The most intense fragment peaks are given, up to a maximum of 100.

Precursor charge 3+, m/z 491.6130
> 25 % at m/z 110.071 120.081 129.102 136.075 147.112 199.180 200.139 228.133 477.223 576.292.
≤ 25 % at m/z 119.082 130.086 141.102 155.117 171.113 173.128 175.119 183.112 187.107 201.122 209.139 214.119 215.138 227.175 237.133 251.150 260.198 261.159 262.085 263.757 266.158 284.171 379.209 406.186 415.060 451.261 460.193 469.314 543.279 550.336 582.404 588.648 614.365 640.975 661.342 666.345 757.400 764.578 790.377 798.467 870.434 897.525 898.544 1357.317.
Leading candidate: KILNITDVVAAC(cam)R
Chance of being right: 99%
PTMs: carbamidomethylation on C12
Molecular formula: C63H113N19O19S
Monoisotopic mass: 1471.8181 Da
Error: -0.6 ppm
Explained intensity: 22%
Bond coverage: 8 of 12
Source protein: Nipped-B-like protein (Nipbl, Q6KCD5)
Organism: Mus musculus
Order taken from the database: K1-N4, A11-C12
Interpreted peaks: 175.119 y1; 406.186 y3; 477.223 y4; 576.292 y5; 790.377 y7; 469.314 b4; 582.404 b5; 798.467 b7; 897.525 b8; 460.193 y4-NH3

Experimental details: The sample was sourced from Mus musculus. Sample details: strain: E14 embryonic stem cells; material: nuclear extract; genotype: endogenous N-terminal FLAG-HA-tagged Kat6b; treatment: FLAG affinity purification, bait KAT6B; extract: anti-FLAG pull-down eluate, in-gel trypsin digest. Digestion: trypsin. Acquisition details: instrument Orbitrap Fusion Lumos, fragmentation HCD.